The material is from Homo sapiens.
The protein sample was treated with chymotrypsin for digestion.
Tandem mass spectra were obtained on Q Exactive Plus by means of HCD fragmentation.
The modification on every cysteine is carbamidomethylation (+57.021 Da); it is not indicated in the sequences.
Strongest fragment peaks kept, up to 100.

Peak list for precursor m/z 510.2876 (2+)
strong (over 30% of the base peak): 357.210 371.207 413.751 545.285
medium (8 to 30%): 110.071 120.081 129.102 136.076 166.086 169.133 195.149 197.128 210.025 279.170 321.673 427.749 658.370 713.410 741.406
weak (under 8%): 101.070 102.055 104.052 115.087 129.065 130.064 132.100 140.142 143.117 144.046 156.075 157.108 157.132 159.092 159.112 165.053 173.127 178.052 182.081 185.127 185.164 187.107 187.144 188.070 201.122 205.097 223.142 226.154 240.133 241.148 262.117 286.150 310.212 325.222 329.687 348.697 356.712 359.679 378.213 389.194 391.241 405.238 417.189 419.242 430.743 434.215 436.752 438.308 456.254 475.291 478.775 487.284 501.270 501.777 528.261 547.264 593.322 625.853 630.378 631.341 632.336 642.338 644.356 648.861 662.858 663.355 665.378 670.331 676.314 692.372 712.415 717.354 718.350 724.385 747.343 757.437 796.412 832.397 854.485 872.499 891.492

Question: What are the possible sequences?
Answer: {"REMKPVIF": 0.99}

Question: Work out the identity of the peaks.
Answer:
- 102.06: imm(E)
- 104.05: imm(M)
- 120.08: imm(F)
- 166.09: y1+
- 279.17: y2+
- 286.15: b2+
- 310.21: int(PVI)
- 321.67: b5++
- 325.22: int(KPV)
- 371.21: b6++
- 389.19: a3+
- 417.19: b3+
- 427.75: b7++
- 438.31: int(KPVI)
- 475.29: y4+
- 501.78: p-NH3++
- 528.26: b4-NH3+
- 545.29: b4+
- 642.34: b5+
- 713.41: a6+
- 724.39: b6-NH3+
- 741.41: b6+
- 854.49: b7+

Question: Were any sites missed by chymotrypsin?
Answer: It has none.

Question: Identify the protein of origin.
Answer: DNA-dependent protein kinase catalytic subunit (PRKDC, P78527), residues 899 to 906.

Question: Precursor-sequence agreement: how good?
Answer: Using the theoretical m/z of 510.2890, one obtains an error of -2.7 ppm.

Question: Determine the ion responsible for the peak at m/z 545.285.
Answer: Peak m/z 545.285 -> b4+: the first 4 residues (REMK), charge 1+.